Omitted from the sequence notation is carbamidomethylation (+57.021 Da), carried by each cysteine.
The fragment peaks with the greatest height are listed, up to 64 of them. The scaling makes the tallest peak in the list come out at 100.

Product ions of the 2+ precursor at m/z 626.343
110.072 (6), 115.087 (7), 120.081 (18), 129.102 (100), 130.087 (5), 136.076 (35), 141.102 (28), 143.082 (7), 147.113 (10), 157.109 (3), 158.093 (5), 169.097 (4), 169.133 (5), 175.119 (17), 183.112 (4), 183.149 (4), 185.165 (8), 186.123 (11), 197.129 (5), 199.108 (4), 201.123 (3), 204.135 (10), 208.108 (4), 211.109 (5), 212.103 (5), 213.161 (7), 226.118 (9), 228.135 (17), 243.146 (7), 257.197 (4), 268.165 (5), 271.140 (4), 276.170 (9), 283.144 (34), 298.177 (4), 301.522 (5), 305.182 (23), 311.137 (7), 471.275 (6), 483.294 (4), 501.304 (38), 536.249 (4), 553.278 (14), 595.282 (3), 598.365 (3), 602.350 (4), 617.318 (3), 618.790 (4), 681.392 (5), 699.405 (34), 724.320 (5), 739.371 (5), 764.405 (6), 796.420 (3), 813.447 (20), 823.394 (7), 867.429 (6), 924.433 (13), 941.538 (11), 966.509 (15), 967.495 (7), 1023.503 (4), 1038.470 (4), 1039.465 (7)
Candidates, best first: {"YFKNPTPVTGK": "very high"}
Formula: C59H90N14O16; Theoretical neutral mass: 1250.6659 Da; Matched intensity: 65%; Cleavages seen: 8 of 10; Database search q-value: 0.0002; Observed mass: 1250.671 Da
Peaks accounted for: 120.081: immonium F; 129.102: y1-H2O; 130.087: y1-NH3; 136.076: immonium Y; 147.113: y1; 169.133: internal PV-CO; 183.112: internal VT-H2O; 186.123: y2-H2O; 197.129: internal PV; 199.108: internal PT; 201.123: internal VT; 204.135: y2; 212.103: internal NP; 243.146: internal KN; 276.170: internal FK; 283.144: a2; 298.177: internal TPV; 305.182: y3; 311.137: b2; 471.275: y9²⁺; 483.294: y5-H2O; 501.304: y5; 536.249: b4-NH3; 553.278: b4; 602.350: y6; 681.392: y7-H2O; 699.405: y7; 796.420: y8-NH3; 813.447: y8; 941.538: y9

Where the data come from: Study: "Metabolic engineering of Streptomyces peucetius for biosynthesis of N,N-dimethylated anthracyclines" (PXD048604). Sampled organism(s): Streptomyces peucetius subsp. caesius. The protease used was trypsin. Mass spectrometer Q Exactive HF, fragmentation HCD.